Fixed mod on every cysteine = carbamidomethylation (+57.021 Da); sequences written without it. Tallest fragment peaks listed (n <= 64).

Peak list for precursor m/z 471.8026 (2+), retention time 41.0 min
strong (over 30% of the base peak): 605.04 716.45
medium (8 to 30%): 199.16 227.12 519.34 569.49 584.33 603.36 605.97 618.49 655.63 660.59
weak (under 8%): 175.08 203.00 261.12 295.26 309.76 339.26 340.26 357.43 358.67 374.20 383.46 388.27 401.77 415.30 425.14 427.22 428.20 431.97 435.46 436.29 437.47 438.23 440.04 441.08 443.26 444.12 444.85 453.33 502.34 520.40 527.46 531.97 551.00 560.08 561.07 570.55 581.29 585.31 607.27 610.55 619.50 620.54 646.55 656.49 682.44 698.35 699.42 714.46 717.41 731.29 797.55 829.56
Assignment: ILITQLNK (prob. 99%)
PTMs: none | Molecular formula: C43H79N11O12 | Precursor mass error: -0.3 ppm | Cleavages seen: 6 of 7 | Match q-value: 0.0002 | From protein: Recyclin-1 (RCY1, P39531) | Position in protein: 537-544 | Stretches of unproven order: N7-K8
Fragment ions:
mz,ion
261.12,y2
374.20,y3
502.34,y4
603.36,y5
716.45,y6
829.56,y7
227.12,b2
340.26,b3
569.49,b5
682.44,b6
199.16,a2
570.55,b5 13C
717.41,y6 13C

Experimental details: Species: Saccharomyces cerevisiae. Sample details: material: cells; treatment: DSSO crosslinking 2.5 mM; extract: GFP-Trap pull-down. Proteins were digested with trypsin. Instrument: LTQ Orbitrap Velos, CID. Fragment m/z values are accurate only to about 0.5.